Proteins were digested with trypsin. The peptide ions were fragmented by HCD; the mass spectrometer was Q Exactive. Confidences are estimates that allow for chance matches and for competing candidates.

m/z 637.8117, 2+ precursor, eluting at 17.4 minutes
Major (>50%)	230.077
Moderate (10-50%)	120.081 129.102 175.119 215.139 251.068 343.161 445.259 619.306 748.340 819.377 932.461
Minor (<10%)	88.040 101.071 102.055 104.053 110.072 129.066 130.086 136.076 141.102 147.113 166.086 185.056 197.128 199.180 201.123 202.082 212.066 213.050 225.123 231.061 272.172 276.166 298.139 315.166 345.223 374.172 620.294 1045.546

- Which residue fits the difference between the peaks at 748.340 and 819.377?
  Spacing 71.037 -> alanine (A), residue mass 71.037.

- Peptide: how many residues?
  11 residues long.

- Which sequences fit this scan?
  DNIIAEC[+57.0215]NAVR (99%)

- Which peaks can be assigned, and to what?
  a1 88.04, immonium E 102.06, y1 175.12, a2 202.08, b2-H2O 212.07, b2-NH3 213.05, b2 230.08, a3 315.17, b3 343.16, y3 345.22, y6 748.34, y7 819.38, y8 932.46, y9 1045.55

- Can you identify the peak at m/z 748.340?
  The annotation at m/z 748.340 is y6, which stands for the last 6 residues (ECNAVR), charge 1+.

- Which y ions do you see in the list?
  y1, y3, y6, y7, y8 and y9.